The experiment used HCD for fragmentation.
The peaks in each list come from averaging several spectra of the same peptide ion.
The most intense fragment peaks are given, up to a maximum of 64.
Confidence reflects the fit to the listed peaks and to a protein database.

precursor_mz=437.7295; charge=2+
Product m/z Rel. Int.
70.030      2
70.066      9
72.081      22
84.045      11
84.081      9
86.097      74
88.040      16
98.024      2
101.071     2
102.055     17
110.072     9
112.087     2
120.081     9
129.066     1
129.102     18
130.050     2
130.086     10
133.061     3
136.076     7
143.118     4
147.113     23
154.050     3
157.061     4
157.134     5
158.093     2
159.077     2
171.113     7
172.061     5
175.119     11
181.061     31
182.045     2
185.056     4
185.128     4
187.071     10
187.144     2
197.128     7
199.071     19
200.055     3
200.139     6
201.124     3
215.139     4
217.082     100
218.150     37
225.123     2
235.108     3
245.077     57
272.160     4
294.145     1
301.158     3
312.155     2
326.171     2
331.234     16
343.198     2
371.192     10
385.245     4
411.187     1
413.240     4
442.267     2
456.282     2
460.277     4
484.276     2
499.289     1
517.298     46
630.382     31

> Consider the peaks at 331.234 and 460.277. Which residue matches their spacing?
The observed gap, 129.043, agrees with the residue mass of glutamate (E), 129.043.

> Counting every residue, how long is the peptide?
It contains 8 residues.

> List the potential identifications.
DELGEIAK
P(correct): 99%
Other contenders: none found

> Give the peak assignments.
[(84.045, "E-H2O immonium"), (84.081, "K-NH3 immonium"), (86.097, "L/I immonium"), (88.040, "a1"), (102.055, "E immonium"), (129.102, "y1-H2O"), (130.086, "y1-NH3"), (143.118, "internal LG-CO"), (147.113, "y1"), (157.134, "internal IA-CO"), (159.077, "internal GE-CO"), (171.113, "internal LG"), (185.128, "internal IA"), (187.071, "internal GE"), (200.139, "y2-H2O"), (201.124, "y2-NH3"), (217.082, "a2"), (218.150, "y2"), (245.077, "b2"), (331.234, "y3"), (371.192, "internal GEIA"), (413.240, "internal LGEI"), (442.267, "y4-H2O"), (460.277, "y4"), (499.289, "y5-H2O"), (517.298, "y5"), (630.382, "y6")]

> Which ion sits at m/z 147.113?
m/z 147.113: y1, the last residue (K), charge 1+.